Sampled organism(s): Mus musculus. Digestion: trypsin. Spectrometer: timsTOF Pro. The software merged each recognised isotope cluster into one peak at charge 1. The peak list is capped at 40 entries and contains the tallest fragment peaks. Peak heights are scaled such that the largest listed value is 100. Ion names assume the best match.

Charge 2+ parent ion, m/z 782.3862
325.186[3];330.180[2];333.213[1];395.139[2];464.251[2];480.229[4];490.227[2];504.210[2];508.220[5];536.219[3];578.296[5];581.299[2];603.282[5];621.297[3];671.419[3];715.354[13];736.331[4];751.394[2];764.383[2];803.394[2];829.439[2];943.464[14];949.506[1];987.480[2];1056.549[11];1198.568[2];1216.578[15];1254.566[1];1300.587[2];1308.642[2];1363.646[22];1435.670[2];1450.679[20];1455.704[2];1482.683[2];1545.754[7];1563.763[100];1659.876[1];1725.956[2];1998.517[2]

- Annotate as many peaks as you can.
  precursor at 1563.763; y11 at 1363.646; y12 at 1450.679; y10 at 1216.578; y8 at 943.464; y6 at 715.354; y9 at 1056.549; b4 at 508.220; y5 at 578.296; b6 at 736.331; a4 at 480.229; int(FC[+57.0215]LD) at 536.219; b11-H2O at 1300.587; b3-H2O at 330.180; int(SFC[+57.0215]) at 395.139; y10-H2O at 1198.568; y4 at 464.251; y3 at 333.213

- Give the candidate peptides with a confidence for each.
  ISFC[+57.0215]LDIHNMSVK (firm)

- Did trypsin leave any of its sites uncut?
  None were missed.

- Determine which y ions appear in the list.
  y3, y4, y5, y6, y8, y9, y10, y11 and y12.

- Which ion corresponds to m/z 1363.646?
  At m/z 1363.646: y11, corresponding to the last 11 residues (FCLDIHNMSVK), charge 1+.